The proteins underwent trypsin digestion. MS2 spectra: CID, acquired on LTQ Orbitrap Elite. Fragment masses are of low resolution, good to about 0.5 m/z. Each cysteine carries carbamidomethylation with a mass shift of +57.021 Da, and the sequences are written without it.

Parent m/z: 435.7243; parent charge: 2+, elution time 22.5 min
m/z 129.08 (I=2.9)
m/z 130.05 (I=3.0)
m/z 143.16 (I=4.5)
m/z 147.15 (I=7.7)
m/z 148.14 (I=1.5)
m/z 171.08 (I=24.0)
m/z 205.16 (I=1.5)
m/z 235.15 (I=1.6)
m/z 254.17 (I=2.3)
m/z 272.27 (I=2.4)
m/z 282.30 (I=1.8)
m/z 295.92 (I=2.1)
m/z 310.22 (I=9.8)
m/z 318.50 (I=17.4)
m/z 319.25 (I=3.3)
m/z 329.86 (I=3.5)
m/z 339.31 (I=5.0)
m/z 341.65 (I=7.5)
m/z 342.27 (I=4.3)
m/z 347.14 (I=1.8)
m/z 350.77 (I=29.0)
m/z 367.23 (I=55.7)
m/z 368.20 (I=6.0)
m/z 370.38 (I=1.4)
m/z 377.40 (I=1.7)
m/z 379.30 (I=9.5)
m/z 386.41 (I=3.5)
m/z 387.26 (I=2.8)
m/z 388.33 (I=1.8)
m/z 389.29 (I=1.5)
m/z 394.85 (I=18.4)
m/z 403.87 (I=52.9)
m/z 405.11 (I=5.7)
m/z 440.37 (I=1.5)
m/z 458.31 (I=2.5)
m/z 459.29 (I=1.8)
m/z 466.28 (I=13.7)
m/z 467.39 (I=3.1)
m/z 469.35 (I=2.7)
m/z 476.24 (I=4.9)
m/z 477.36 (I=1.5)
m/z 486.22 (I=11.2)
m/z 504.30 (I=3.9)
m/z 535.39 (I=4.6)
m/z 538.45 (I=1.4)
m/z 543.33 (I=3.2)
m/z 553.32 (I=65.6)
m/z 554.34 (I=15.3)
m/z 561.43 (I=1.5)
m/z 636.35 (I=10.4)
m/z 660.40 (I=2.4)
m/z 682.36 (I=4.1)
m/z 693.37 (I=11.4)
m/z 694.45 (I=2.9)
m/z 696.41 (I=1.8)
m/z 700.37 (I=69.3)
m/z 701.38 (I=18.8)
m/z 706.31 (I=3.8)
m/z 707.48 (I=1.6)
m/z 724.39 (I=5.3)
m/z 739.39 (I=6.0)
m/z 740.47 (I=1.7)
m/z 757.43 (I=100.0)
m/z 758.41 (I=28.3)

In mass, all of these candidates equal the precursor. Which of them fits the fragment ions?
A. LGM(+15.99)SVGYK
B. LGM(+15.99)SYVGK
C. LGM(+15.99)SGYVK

(A)

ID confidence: 0.99
Assigned peaks: 129.08 (y1-H2O), 130.05 (y1-NH3), 143.16 (a2), 147.15 (y1), 171.08 (b2), 310.22 (y2), 350.77 (y6++), 367.23 (y3), 368.20 (y3 isotope), 379.30 (y7++), 466.28 (y4), 467.39 (y4 isotope), 476.24 (a5), 486.22 (b5-H2O), 504.30 (b5), 535.39 (y5-H2O), 543.33 (b6-H2O), 553.32 (y5), 554.34 (y5 isotope), 682.36 (y6-H2O), 700.37 (y6), 701.38 (y6 isotope), 706.31 (b7-H2O), 707.48 (b7-H2O isotope), 724.39 (b7), 739.39 (y7-H2O), 740.47 (y7-H2O isotope), 757.43 (y7), 758.41 (y7 isotope)